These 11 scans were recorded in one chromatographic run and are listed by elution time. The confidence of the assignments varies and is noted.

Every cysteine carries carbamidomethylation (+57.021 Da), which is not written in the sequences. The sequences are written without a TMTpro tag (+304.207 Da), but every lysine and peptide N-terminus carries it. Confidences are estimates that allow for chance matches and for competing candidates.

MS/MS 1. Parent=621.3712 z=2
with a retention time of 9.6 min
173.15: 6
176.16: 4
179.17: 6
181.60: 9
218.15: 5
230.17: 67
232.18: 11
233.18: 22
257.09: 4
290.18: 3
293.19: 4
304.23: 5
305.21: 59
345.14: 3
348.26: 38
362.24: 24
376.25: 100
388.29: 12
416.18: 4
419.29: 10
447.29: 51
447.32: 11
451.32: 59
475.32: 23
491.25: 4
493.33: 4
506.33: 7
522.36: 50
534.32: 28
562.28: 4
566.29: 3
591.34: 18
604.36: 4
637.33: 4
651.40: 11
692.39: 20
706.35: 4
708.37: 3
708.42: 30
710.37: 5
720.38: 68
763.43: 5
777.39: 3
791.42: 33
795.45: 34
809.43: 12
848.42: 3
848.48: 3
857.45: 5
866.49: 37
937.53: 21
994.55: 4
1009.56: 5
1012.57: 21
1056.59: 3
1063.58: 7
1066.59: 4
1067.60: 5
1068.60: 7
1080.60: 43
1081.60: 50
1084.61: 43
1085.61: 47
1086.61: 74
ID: AASGEAK
Confidence: high, 85%
Molecular formula: C41[13C]14H94N10[15N]4O17 | Monoisotopic mass: 1240.7272 Da | Precursor error: +0.5 ppm | Backbone bonds with an ion: 6 of 6
Peak annotations: y1 at 451.32, y2 at 522.36, y3 at 651.40, y4 at 708.42, y5 at 795.45, y6 at 866.49, b1 at 376.25, b2 at 447.29, b3 at 534.32, b4 at 591.34, b5 at 720.38, b6 at 791.42, y6-H2O at 848.48, a1 at 348.26, a2 at 419.29, a3 at 506.33, a5 at 692.39, a6 at 763.43, int(ASGE) at 345.14, tag ion at 305.21

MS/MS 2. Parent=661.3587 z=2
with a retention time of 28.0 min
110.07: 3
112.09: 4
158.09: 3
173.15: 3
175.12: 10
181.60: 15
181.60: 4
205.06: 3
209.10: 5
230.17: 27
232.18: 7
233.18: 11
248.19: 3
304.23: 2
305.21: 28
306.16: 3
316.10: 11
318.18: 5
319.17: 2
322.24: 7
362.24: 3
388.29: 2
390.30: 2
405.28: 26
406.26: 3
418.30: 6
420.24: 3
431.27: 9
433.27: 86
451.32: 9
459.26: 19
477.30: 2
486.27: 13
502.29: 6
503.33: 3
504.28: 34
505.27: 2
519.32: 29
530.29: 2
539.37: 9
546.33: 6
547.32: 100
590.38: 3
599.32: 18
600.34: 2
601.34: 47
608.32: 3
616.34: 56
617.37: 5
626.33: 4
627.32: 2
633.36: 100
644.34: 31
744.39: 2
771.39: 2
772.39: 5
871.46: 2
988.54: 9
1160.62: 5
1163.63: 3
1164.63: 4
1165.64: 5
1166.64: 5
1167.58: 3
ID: unknown

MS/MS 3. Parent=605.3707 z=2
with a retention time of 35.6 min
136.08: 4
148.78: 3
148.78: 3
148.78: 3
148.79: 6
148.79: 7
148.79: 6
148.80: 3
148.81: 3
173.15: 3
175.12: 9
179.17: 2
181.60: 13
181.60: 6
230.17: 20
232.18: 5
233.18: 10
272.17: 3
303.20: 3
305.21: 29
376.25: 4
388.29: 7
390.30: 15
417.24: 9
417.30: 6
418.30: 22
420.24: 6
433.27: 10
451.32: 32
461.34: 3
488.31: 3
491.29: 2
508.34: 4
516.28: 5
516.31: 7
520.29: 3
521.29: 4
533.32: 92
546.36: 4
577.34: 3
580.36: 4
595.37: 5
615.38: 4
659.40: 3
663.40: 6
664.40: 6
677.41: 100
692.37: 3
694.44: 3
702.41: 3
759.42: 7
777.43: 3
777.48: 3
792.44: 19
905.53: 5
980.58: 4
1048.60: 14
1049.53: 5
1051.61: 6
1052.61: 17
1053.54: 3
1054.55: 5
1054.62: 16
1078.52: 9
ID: unidentified

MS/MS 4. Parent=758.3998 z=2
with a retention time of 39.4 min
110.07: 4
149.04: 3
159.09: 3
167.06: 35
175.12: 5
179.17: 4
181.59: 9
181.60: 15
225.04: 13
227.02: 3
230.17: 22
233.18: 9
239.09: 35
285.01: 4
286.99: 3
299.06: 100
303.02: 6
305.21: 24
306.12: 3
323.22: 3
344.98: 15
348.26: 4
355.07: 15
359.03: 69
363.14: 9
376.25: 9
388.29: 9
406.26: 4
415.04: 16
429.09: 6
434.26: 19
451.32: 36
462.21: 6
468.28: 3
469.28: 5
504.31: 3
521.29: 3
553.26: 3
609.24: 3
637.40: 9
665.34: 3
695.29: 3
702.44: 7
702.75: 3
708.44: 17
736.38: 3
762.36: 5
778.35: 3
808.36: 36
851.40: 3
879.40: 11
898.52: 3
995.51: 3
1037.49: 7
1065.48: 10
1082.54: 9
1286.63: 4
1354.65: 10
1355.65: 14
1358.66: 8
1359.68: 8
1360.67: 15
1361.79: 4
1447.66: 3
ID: no confident match

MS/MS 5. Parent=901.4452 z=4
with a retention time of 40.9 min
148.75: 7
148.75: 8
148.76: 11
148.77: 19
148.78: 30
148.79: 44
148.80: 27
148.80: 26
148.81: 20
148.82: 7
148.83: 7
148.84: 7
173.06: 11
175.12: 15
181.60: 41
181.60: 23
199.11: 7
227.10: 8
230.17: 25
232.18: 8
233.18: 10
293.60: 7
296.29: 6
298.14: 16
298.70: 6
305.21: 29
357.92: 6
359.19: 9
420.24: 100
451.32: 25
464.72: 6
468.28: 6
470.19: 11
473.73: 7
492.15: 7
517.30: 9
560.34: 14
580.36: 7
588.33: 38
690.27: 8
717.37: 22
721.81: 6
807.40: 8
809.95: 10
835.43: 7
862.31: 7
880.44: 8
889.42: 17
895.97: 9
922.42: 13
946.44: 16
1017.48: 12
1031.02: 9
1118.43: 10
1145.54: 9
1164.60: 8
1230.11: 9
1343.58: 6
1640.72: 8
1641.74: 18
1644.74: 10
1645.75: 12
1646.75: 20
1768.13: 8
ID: none found

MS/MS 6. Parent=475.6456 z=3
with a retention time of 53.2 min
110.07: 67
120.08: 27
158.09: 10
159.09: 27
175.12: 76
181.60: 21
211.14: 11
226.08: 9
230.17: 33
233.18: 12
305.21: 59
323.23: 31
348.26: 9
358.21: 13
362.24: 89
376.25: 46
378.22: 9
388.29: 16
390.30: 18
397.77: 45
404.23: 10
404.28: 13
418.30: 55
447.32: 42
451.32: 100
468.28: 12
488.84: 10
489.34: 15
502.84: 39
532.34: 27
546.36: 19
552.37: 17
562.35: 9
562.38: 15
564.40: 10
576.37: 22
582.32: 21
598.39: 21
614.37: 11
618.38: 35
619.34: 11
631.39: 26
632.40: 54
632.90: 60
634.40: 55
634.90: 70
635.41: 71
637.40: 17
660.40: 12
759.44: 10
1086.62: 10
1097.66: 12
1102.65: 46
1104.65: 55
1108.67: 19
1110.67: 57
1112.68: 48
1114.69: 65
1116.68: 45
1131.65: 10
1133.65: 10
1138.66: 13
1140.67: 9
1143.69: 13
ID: GKPLFVR
Confidence: moderate, 80%
Peak annotations: y1 at 175.12, y5 at 631.39, b1 at 362.24, b2²⁺ at 397.77, b4²⁺ at 502.84, b5²⁺ at 576.37, y1-NH3 at 158.09, y3-NH3 at 404.23, y5-NH3 at 614.37, imm F at 120.08, tag ion at 305.21

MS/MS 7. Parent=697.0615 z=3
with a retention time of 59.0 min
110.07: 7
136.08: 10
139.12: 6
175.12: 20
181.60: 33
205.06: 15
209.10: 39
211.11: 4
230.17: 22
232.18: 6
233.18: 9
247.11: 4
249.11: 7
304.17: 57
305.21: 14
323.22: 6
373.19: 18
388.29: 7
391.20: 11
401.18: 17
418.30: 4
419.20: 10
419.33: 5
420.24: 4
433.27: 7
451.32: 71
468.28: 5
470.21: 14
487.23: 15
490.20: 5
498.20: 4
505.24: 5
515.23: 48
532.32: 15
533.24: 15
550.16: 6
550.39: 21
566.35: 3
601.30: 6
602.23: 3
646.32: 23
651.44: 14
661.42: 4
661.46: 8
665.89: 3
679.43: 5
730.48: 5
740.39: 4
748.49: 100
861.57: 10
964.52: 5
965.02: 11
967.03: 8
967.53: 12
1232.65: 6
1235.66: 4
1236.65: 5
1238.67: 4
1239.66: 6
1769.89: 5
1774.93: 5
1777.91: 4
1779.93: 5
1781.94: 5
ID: no confident match

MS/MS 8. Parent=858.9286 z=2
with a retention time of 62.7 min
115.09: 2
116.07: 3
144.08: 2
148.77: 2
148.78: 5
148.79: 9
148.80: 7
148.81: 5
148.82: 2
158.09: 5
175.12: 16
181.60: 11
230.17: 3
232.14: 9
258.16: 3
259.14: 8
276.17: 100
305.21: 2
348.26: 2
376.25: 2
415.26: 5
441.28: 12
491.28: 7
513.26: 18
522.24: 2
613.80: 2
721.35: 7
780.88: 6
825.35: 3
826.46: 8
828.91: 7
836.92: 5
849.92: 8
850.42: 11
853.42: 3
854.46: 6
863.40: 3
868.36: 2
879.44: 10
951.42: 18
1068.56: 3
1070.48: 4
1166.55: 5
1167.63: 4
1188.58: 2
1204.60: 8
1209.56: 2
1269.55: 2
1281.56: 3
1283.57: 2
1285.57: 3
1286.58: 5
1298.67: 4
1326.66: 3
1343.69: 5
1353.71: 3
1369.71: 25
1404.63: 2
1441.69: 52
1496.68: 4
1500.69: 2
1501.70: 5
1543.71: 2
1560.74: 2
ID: unidentified

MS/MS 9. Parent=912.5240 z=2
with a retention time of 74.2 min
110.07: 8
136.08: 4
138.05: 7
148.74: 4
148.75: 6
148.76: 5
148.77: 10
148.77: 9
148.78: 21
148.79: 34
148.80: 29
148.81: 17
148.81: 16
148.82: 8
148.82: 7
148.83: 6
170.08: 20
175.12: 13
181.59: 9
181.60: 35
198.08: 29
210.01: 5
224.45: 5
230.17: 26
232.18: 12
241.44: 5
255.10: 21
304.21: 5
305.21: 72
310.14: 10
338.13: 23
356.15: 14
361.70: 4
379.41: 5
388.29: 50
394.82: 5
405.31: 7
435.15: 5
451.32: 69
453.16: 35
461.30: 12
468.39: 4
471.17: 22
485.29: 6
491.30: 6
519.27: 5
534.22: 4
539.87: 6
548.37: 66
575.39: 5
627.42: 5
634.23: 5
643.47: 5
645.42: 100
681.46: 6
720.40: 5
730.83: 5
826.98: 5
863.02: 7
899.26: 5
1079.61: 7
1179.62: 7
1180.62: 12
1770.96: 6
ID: unknown

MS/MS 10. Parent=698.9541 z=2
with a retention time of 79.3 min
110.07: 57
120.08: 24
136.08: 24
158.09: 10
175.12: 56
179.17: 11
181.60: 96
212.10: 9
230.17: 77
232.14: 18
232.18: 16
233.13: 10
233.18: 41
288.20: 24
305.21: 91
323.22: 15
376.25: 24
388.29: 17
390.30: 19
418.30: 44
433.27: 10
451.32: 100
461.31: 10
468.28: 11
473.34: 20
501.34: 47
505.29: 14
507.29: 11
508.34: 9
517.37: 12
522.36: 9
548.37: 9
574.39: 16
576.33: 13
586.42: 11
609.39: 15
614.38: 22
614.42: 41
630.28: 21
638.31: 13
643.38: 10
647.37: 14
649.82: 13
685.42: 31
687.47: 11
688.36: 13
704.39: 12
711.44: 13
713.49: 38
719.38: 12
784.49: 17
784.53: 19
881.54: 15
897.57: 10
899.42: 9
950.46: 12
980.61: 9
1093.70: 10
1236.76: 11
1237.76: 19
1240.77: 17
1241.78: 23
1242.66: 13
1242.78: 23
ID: LVGLTGTK
Confidence: moderate, 65%
Peak annotations: y1 at 451.32, y3 at 609.39, b1 at 418.30, b2 at 517.37, b3 at 574.39, b4 at 687.47, a1 at 390.30, tag ion at 305.21

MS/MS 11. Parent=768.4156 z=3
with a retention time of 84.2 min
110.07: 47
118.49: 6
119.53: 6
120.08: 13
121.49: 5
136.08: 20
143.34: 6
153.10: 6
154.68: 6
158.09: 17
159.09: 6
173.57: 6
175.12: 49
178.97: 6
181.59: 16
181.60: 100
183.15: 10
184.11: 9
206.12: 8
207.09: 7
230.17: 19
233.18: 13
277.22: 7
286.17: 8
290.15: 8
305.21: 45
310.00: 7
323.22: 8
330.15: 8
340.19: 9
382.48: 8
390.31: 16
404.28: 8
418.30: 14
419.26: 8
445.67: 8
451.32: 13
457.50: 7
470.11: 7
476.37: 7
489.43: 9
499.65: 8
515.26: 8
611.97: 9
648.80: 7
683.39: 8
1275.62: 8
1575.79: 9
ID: unassigned

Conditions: The sample originates from Mus musculus. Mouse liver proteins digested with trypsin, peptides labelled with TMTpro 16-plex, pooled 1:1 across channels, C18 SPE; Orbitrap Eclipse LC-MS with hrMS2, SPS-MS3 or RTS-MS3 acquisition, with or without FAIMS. Conditions of this sample: material: liver; mixed channels: liver from 8 mouse strains (129S1/SvImJ, A/J, C57BL/6J, CAST/EiJ, NOD/ShiLtJ, NZO/HlLtJ, PWK/PhJ, WSB/EiJ). The digestion used trypsin. Mass spectrometer Orbitrap Eclipse, fragmentation HCD.